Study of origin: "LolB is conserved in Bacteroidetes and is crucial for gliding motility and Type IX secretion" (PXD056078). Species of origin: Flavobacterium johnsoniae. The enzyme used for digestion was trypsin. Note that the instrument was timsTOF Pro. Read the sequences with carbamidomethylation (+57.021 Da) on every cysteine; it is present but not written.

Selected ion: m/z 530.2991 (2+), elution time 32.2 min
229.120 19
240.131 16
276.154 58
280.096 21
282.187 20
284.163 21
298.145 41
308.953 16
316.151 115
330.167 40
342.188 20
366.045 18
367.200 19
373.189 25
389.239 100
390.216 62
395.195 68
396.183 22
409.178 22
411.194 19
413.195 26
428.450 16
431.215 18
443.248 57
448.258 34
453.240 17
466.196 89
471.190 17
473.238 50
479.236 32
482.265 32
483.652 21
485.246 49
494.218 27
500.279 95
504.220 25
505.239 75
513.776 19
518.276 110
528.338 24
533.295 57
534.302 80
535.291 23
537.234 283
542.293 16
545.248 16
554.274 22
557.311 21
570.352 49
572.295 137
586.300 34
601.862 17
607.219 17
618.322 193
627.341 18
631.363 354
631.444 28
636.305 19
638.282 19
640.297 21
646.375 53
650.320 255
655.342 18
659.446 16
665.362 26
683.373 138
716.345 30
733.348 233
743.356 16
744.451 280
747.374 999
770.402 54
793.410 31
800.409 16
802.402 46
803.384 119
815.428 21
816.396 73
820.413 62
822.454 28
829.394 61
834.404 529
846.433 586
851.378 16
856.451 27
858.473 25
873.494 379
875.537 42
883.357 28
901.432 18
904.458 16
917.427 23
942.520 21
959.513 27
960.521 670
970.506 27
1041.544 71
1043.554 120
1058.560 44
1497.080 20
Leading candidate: VSEILEIEK
Probability correct: 99%
Modified residues: none
Monoisotopic mass: 1058.5859 Da
Precursor error: -2.2 ppm
Bond coverage: 7 of 8
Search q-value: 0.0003
Protein: DUF4349 domain-containing protein (SAMN05444388_108148, A0A1M5RH94)
Residues: 174-182
Species: Flavobacterium johnsoniae
Identified fragments:
y2 276.154
y3 389.239
y4 518.276
y5 631.363
y6 744.451
y7 873.494
y8 960.521
b3 316.151
y4-H2O 500.279
y7-NH3 856.451
y8-H2O 942.520
b3-H2O 298.145
SEI internal 330.167
Probably co-isolated: TLLDIDNTR, 2+, precursor 530.78. Ions: b4 443.248, y4 505.239, y5 618.322, y6 733.348, y7 846.433, y8 959.513